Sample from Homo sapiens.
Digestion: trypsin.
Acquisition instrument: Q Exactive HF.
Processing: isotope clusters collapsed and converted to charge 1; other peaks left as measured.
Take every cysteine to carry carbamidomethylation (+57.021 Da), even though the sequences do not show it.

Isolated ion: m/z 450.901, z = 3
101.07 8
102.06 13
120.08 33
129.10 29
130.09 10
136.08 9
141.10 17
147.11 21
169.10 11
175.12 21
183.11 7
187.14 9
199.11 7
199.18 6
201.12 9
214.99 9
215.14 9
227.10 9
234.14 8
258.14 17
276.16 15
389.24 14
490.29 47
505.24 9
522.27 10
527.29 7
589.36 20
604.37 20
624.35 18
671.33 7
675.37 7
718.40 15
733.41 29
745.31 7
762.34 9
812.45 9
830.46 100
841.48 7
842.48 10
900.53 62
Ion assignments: 147.11: y1 | 276.16: y2 | 389.24: y3 | 490.29: y4 | 589.36: y5 | 718.40: y6 | 505.24: b4 | 762.34: b6 | 129.10: y1-H2O | 130.09: y1-NH3 | 258.14: y2-H2O | 745.31: b6-NH3 | 101.07: imm. Q | 102.06: imm. E | 120.08: imm. F
Candidate peptides:
1) NKDFQEVTLEK [99%]
Modified residues: none; Elemental formula: C59H95N15O21; Explained intensity: 39%; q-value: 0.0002; Neutral mass: 1349.681 Da